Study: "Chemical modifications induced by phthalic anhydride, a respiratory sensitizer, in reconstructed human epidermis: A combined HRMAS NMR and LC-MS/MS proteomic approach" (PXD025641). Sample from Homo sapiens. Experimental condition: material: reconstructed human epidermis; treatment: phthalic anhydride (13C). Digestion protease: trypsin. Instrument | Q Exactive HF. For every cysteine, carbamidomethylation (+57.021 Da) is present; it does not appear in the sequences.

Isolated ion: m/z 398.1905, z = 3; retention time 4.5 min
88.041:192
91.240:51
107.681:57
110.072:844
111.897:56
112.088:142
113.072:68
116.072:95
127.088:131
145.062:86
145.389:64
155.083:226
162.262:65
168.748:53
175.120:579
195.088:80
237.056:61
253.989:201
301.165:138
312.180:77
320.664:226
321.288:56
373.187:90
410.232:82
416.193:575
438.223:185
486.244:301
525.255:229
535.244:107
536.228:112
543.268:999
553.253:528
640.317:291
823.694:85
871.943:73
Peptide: DGSRHPGSSHR 0.98
Mods: none; Elemental formula: C46H73N21O17; Precursor error: +0.3 ppm; From protein: Filaggrin (FLG, P20930); Organism: Homo sapiens; Residues whose order the peaks leave open: D1-R4
Fragment assignments:
- y1, 175.120
- y2, 312.180
- y4, 486.244
- y5, 543.268
- y6, 640.317
- y6(2+), 320.664
- b4, 416.193
- b5, 553.253
- y5-H2O, 525.255
- b5-H2O, 535.244
- b5-NH3, 536.228
- a1, 88.041
- a2, 145.062
- internal PG-CO, 127.088
- internal PG, 155.083
- internal GSR, 301.165
- internal GSRH, 438.223
- Imm-H, 110.072
- Imm-R-NH3, 112.088